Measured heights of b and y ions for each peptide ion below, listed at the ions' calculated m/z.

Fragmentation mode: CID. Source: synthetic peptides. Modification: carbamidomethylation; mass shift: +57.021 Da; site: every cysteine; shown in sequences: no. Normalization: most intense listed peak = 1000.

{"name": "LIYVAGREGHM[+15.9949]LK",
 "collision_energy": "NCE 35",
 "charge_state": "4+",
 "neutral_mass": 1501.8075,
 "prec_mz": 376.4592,
 "data": [[147.1128,15,"y1"],[182.1019,1,"y4(3+)"],[201.1091,13,"y5(3+)"],[204.1198,1,"y3(2+)"],[227.1754,387,"b2"],[244.1233,7,"y6(3+)"],[260.1969,7,"y2"],[272.6492,6,"y4(2+)"],[296.1570,3,"y7(3+)"],[301.1600,71,"y5(2+)"],[315.1641,13,"y8(3+)"],[338.8432,33,"y9(3+)"],[366.2014,23,"b10(3+)"],[390.2387,17,"b3"],[407.2323,12,"y3"],[415.2133,7,"b11(3+)"],[443.7318,8,"y7(2+)"],[451.7584,6,"b8(2+)"],[452.9079,10,"b12(3+)"],[463.9151,401,"y12(3+)"],[472.2426,133,"y8(2+)"],[480.2691,22,"b9(2+)"],[489.3072,18,"b4"],[507.7611,1000,"y9(2+)"],[544.2912,2,"y4"],[548.7985,9,"b10(2+)"],[557.2953,272,"y10(2+)"],[560.3442,3,"b5"],[601.3126,3,"y5"],[622.3162,5,"b11(2+)"],[638.8270,39,"y11(2+)"],[695.3690,1,"y12(2+)"],[773.4669,1,"b7"],[886.4564,1,"y7"]]}

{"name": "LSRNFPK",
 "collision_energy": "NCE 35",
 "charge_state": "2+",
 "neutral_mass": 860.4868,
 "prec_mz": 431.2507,
 "data": [[147.1128,36,"y1"],[201.1234,12,"b2"],[236.1373,1,"b4(2+)"],[244.1656,323,"y2"],[309.6715,47,"b5(2+)"],[331.1927,23,"y5(2+)"],[357.2245,54,"b3"],[358.1979,251,"b6(2+)"],[374.7086,156,"y6(2+)"],[391.2340,55,"y3"],[471.2674,100,"b4"],[505.2769,89,"y4"],[618.3358,1000,"b5"],[661.3780,43,"y5"],[715.3886,41,"b6"],[748.4100,82,"y6"]]}

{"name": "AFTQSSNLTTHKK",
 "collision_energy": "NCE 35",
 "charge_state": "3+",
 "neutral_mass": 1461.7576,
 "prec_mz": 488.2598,
 "data": [[147.1128,7,"y1"],[206.6370,1,"y3(2+)"],[219.1128,78,"b2"],[257.1608,5,"y4(2+)"],[275.2078,15,"y2"],[307.6847,17,"y5(2+)"],[320.1605,19,"b3"],[364.2267,7,"y6(2+)"],[412.2667,12,"y3"],[421.2481,9,"y7(2+)"],[448.2191,20,"b4"],[464.7642,44,"y8(2+)"],[508.2802,65,"y9(2+)"],[513.3143,24,"y4"],[535.2511,3,"b5"],[572.3094,101,"y10(2+)"],[594.7858,8,"b11(2+)"],[614.3621,102,"y5"],[622.8333,1000,"y11(2+)"],[658.8333,27,"b12(2+)"],[696.3675,29,"y12(2+)"],[727.4461,2,"y6"],[736.3260,2,"b7"],[841.4890,1,"y7"],[849.4101,1,"b8"],[928.5211,1,"y8"],[1015.5531,2,"y9"],[1051.5055,2,"b10"],[1143.6117,1,"y10"]]}

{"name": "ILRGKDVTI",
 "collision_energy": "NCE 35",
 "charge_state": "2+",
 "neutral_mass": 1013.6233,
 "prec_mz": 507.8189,
 "data": [[220.6526,3,"b4(2+)"],[227.1754,33,"b2"],[233.1496,330,"y2"],[284.7001,8,"b5(2+)"],[288.1736,1,"y5(2+)"],[332.2180,39,"y3"],[342.2136,55,"b6(2+)"],[383.2765,182,"b3"],[391.7478,324,"b7(2+)"],[394.7349,39,"y7(2+)"],[440.2980,22,"b4"],[442.2716,854,"b8(2+)"],[447.2449,10,"y4"],[451.2769,1000,"y8(2+)"],[568.3929,161,"b5"],[575.3399,4,"y5"],[632.3614,49,"y6"],[683.4199,396,"b6"],[782.4883,633,"b7"],[788.4625,52,"y7"],[883.5359,41,"b8"],[901.5466,40,"y8"]]}

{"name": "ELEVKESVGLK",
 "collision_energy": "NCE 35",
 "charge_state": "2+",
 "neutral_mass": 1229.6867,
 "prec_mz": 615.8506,
 "data": [[243.1339,121,"b2"],[252.1630,4,"y5(2+)"],[260.1969,40,"y2"],[300.1736,1,"b5(2+)"],[317.2183,172,"y3"],[372.1765,263,"b3"],[380.7318,62,"y7(2+)"],[408.2109,8,"b7(2+)"],[416.2867,97,"y4"],[430.2660,458,"y8(2+)"],[471.2449,59,"b4"],[486.2558,835,"b9(2+)"],[494.7873,328,"y9(2+)"],[503.3188,374,"y5"],[551.3293,771,"y10(2+)"],[599.3399,19,"b5"],[632.3614,674,"y6"],[728.3825,85,"b6"],[760.4564,1000,"y7"],[815.4146,22,"b7"],[859.5247,779,"y8"],[914.4829,41,"b8"],[971.5044,50,"b9"],[988.5673,420,"y9"],[1084.5885,145,"b10"],[1101.6514,22,"y10"]]}

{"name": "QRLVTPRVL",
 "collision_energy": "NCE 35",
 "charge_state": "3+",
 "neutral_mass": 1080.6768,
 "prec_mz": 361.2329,
 "data": [[132.1019,9,"y1"],[143.0871,1,"b2(2+)"],[194.1394,1,"y3(2+)"],[199.6292,9,"b3(2+)"],[231.1703,4,"y2"],[242.6657,343,"y4(2+)"],[249.1634,115,"b4(2+)"],[285.1670,11,"b2"],[293.1896,186,"y5(2+)"],[299.6872,911,"b5(2+)"],[342.7238,6,"y6(2+)"],[348.2136,3,"b6(2+)"],[387.2714,15,"y3"],[398.2510,64,"b3"],[399.2658,17,"y7(2+)"],[426.2641,4,"b7(2+)"],[475.7983,52,"b8(2+)"],[477.3164,10,"y8(2+)"],[484.3242,1000,"y4"],[497.3195,213,"b4"],[585.3719,136,"y5"],[598.3671,83,"b5"],[684.4403,3,"y6"],[797.5244,1,"y7"]]}

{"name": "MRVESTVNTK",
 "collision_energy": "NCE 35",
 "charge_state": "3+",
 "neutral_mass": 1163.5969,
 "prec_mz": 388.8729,
 "data": [[124.5839,2,"y2(2+)"],[144.5781,4,"b2(2+)"],[147.1128,14,"y1"],[181.6053,10,"y3(2+)"],[194.1123,11,"b3(2+)"],[231.1396,214,"y4(2+)"],[248.1605,37,"y2"],[258.6336,389,"b4(2+)"],[288.1489,173,"b2"],[362.2034,1000,"y3"],[387.2173,1,"b3"],[402.2076,161,"b7(2+)"],[439.2349,382,"y8(2+)"],[459.2291,115,"b8(2+)"],[461.2718,795,"y4"],[509.7529,51,"b9(2+)"],[516.2599,285,"b4"],[517.2855,323,"y9(2+)"],[562.3195,249,"y5"],[603.2919,139,"b5"],[649.3515,227,"y6"],[704.3396,115,"b6"],[778.3941,3,"y7"],[803.4080,8,"b7"],[917.4509,1,"b8"]]}

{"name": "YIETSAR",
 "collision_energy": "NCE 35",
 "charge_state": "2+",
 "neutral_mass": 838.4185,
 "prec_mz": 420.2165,
 "data": [[175.1190,13,"y1"],[217.6215,2,"y4(2+)"],[246.1561,9,"y2"],[277.1547,415,"b2"],[282.1428,7,"y5(2+)"],[333.1881,42,"y3"],[338.6848,10,"y6(2+)"],[406.1973,81,"b3"],[434.2358,150,"y4"],[507.2449,25,"b4"],[563.2784,1000,"y5"],[594.2770,6,"b5"],[665.3141,3,"b6"],[676.3624,27,"y6"]]}

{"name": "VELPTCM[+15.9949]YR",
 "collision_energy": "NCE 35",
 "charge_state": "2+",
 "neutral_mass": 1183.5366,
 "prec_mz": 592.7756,
 "data": [[175.1190,9,"y1"],[229.1183,305,"b2"],[338.1823,13,"y2"],[342.2024,197,"b3"],[373.6516,9,"y5(2+)"],[422.1780,342,"y6(2+)"],[439.2551,8,"b4"],[478.7201,996,"y7(2+)"],[485.2177,28,"y3"],[540.3028,22,"b5"],[543.2413,22,"y8(2+)"],[645.2484,25,"y4"],[700.3334,12,"b6"],[746.2960,34,"y5"],[843.3488,1000,"y6"],[847.3688,10,"b7"],[956.4329,248,"y7"],[1010.4322,16,"b8"],[1085.4755,3,"y8"]]}

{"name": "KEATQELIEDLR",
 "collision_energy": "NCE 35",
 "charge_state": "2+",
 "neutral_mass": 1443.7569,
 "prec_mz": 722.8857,
 "data": [[258.1448,25,"b2"],[288.2030,782,"y2"],[329.1819,21,"b3"],[344.1690,1,"b6(2+)"],[400.7111,1,"b7(2+)"],[403.2299,79,"y3"],[430.2296,29,"b4"],[444.2453,2,"y7(2+)"],[457.2531,3,"b8(2+)"],[508.2746,3,"y8(2+)"],[532.2725,137,"y4"],[558.2882,27,"b5"],[579.2878,2,"b10(2+)"],[594.3170,4,"y10(2+)"],[645.3566,167,"y5"],[658.8383,21,"y11(2+)"],[687.3308,69,"b6"],[758.4407,204,"y6"],[800.4149,77,"b7"],[887.4833,208,"y7"],[913.4989,132,"b8"],[1015.5419,135,"y8"],[1042.5415,96,"b9"],[1116.5895,154,"y9"],[1157.5685,1000,"b10"],[1187.6266,309,"y10"],[1270.6525,35,"b11"],[1316.6692,217,"y11"]]}

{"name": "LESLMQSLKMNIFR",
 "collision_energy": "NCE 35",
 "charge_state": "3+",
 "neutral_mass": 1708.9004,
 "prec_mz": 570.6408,
 "data": [[161.5973,1,"y2(2+)"],[175.1190,5,"y1"],[218.1394,3,"y3(2+)"],[243.1339,87,"b2"],[275.1608,1,"y4(2+)"],[322.1874,7,"y2"],[330.1660,12,"b3"],[340.6811,4,"y5(2+)"],[404.7285,15,"y6(2+)"],[435.2714,11,"y3"],[443.2500,9,"b4"],[461.2706,11,"y7(2+)"],[504.7866,22,"y8(2+)"],[568.8159,4,"y9(2+)"],[574.2905,1,"b5"],[581.3040,6,"b10(2+)"],[634.3361,86,"y10(2+)"],[638.3254,57,"b11(2+)"],[680.3549,15,"y5"],[690.8782,51,"y11(2+)"],[694.8674,5,"b12(2+)"],[702.3491,55,"b6"],[734.3942,1000,"y12(2+)"],[768.4017,8,"b13(2+)"],[798.9155,90,"y13(2+)"],[808.4498,5,"y6"],[902.4652,3,"b8"],[921.5339,1,"y7"],[1008.5659,1,"y8"],[1030.5602,1,"b9"],[1161.6006,1,"b10"],[1275.6436,1,"b11"]]}

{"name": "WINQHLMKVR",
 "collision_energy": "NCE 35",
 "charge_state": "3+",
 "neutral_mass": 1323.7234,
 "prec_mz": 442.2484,
 "data": [[137.5973,1,"y2(2+)"],[175.1190,15,"y1"],[267.1650,8,"y4(2+)"],[274.1874,26,"y2"],[300.1707,60,"b2"],[323.7071,29,"y5(2+)"],[340.1692,12,"b5(2+)"],[392.2365,38,"y6(2+)"],[396.7112,6,"b6(2+)"],[402.2823,35,"y3"],[414.2136,18,"b3"],[456.2658,19,"y7(2+)"],[462.2314,4,"b7(2+)"],[513.2873,1000,"y8(2+)"],[526.2789,6,"b8(2+)"],[533.3228,35,"y4"],[542.2722,9,"b4"],[569.8293,220,"y9(2+)"],[575.8131,32,"b9(2+)"],[646.4069,12,"y5"],[679.3311,11,"b5"],[783.4658,8,"y6"],[792.4152,1,"b6"],[911.5244,1,"y7"],[923.4556,1,"b7"]]}